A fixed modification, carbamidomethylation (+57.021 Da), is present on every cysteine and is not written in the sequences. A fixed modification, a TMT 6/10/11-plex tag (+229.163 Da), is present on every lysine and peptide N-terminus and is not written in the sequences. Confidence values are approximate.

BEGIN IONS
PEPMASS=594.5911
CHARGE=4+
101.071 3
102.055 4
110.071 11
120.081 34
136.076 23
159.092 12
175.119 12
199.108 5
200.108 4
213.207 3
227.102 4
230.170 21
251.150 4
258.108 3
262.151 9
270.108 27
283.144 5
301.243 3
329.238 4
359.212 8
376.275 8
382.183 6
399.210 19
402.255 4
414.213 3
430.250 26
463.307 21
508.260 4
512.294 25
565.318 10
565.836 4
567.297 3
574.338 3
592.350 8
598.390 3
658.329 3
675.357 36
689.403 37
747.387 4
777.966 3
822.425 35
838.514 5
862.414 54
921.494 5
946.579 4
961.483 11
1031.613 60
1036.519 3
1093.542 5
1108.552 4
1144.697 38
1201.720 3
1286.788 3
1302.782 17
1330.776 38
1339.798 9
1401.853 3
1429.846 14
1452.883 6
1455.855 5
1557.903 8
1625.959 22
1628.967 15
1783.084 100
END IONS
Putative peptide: VTEKDIWVQEPESK
Reliability: very high, 99%
Modified residues: only the fixed ones
Molecular formula: C99[13C]12H178N21[15N]3O32
Theoretical neutral mass: 2374.3353 Da
Precursor mass error: +0.0 ppm
Matched intensity: 34%
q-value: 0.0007
Protein's organism: Homo sapiens
Measured neutral mass: 2374.335 Da
Stretches of unproven order: T2-D5
What each peak is:
  376.275 y1 +K
  463.307 y2 +S
  592.350 y3 +E
  689.403 y4 +P
  329.238 b1 +V
  1031.613 b5
  1144.697 b6 +I
  1330.776 b7 +W
  1429.846 b8 +V
  1557.903 b9 +Q
  574.338 y3-H2O
  301.243 a1
  1302.782 a7
  1401.853 a8
  414.213 internal WVQ
  101.071 imm. Q
  102.055 imm. E
  159.092 imm. W
  230.170 whole tag

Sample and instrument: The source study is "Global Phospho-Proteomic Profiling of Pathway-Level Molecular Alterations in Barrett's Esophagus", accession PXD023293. Sample: Homo sapiens. Experimental condition: material: esophageal biopsy; multiplexed: Barrett's esophagus, paired adjacent normal and non-Barrett's control biopsies. The digest was prepared with trypsin. Measurements were performed with Q Exactive HF-X as the instrument. Peaks come from MaxQuant's processed lists, in which most multiply charged fragments are given as 1+.